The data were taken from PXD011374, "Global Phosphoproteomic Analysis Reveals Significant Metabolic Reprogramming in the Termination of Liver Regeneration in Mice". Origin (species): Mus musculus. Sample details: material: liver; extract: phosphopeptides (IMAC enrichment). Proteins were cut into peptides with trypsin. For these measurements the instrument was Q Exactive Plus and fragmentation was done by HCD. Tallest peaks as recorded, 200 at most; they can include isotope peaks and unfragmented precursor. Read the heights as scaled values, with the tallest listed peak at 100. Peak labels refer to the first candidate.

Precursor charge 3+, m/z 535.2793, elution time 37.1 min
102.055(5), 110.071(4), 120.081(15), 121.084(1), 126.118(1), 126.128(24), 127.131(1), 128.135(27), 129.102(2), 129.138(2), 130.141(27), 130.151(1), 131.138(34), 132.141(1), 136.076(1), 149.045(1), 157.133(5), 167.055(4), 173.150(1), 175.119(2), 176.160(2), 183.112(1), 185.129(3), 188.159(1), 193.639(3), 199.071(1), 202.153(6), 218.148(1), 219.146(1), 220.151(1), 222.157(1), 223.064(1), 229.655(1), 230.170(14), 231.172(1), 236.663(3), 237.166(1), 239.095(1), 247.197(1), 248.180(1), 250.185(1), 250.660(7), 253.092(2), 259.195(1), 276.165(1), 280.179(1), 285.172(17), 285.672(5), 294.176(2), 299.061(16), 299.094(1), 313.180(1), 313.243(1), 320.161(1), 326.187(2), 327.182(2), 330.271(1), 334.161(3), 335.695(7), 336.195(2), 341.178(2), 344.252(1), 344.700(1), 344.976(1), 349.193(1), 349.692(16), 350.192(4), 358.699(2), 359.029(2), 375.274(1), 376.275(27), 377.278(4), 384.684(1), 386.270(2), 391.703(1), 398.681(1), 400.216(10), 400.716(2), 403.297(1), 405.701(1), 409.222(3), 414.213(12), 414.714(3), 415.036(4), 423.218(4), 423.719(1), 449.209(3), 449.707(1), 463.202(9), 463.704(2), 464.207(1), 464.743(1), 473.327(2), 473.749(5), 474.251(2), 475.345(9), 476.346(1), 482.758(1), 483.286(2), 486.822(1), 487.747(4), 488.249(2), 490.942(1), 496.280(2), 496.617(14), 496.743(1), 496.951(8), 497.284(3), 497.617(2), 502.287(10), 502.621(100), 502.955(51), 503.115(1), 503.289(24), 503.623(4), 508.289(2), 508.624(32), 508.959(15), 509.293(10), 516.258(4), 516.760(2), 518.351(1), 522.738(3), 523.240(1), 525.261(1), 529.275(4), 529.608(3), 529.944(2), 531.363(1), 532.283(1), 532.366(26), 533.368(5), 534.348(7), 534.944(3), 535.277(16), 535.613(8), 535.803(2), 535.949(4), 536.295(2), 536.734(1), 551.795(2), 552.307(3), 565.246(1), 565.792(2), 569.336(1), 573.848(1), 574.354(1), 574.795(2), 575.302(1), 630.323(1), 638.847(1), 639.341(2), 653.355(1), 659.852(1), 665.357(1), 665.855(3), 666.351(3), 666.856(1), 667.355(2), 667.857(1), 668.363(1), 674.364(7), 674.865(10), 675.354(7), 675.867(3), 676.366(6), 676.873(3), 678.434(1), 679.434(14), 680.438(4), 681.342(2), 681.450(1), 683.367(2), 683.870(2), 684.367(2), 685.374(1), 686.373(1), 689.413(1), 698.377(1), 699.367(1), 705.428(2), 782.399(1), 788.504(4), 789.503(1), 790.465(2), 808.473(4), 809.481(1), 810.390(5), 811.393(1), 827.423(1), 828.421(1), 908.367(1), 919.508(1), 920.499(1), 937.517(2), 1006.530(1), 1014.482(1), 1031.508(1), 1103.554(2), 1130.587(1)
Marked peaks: 376.275 y1; 475.345 y2; 532.366 y3; 679.434 y4; 808.473 y5; 937.517 y6; 386.270 b1; 193.639 b1++; 250.660 b2++; 334.161 b3++; 398.681 b4++; 463.202 b5++; 565.246 b7++; 790.465 y5-H2O; 919.508 y6-H2O; 920.499 y6-NH3; 1006.530 y7-H3PO4; 483.286 b2-NH3; 569.336 b3-H3PO4; 285.172 b3-H3PO4++; 698.377 b4-H3PO4; 349.692 b4-H3PO4++; 827.423 b5-H3PO4; 908.367 b5-NH3; 414.213 b5-H3PO4++; 487.747 b6-H3PO4++; 1031.508 b7-H3PO4; 516.258 b7-H3PO4++; 1130.587 b8-H3PO4; 565.792 b8-H3PO4++; 502.621 p-H3PO4+++; 529.275 p-H2O+++; 535.277 p+++; 102.055 imm(E); 120.081 imm(F); 230.170 tag ion; 126.118 reporter ion; 126.128 reporter ion; 127.131 reporter ion; 128.135 reporter ion; 129.138 reporter ion; 130.141 reporter ion; 131.138 reporter ion; 121.084 imm(F) isotope; 132.141 reporter ion isotope; 231.172 tag ion isotope; 285.672 b3-H3PO4++ isotope; 350.192 b4-H3PO4++ isotope; 377.278 y1 isotope; 414.714 b5-H3PO4++ isotope; 463.704 b5++ isotope; 464.207 b5++ 2nd isotope; 476.346 y2 isotope; 488.249 b6-H3PO4++ isotope; 502.955 p-H3PO4+++ isotope; 503.289 p-H3PO4+++ 2nd isotope; 503.623 p-H3PO4+++ 3rd isotope; 516.760 b7-H3PO4++ isotope; 529.608 p-H2O+++ isotope; 529.944 p-H2O+++ 2nd isotope; 533.368 y3 isotope; 535.613 p+++ isotope; 535.949 p+++ 2nd isotope; 680.438 y4 isotope; 809.481 y5 isotope; 828.421 b5-H3PO4 isotope
Candidate: (tmt)-RNS(ph)EEFGVK(tmt) (confidence 99%)
Mods: a TMT 6/10/11-plex tag on the N-terminus, phosphorylation on S3 and a TMT 6/10/11-plex tag on K9
Precursor mass error: -0.7 ppm
Matched intensity: 63%
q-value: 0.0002
Organism: Mus musculus